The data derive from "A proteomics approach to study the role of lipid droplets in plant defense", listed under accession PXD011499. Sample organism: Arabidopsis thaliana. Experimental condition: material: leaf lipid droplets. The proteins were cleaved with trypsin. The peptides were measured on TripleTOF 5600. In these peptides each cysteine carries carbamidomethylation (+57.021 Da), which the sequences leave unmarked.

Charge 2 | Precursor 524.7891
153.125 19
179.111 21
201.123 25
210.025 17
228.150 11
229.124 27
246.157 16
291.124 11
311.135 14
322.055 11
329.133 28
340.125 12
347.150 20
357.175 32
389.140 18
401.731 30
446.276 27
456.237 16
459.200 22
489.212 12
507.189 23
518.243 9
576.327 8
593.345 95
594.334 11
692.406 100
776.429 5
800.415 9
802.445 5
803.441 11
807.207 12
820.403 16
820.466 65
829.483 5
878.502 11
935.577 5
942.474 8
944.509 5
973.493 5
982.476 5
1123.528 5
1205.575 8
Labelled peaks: 246.16: y2; 446.28: y4; 593.35: y5; 692.41: y6; 820.47: y7; 357.18: b3; 456.24: b4; 803.44: b7; 802.45: y7-H2O; 401.73: y7-H2O 2+; 201.12: a2
Top candidate: DLQVFTVAR (confidence 99%)
Modifications: none
Molecular formula: C47H77N13O14
Monoisotopic mass: 1047.5713 Da
Error: -7.3 ppm
Order taken from the database: D1-L2, T6-V7, A8-R9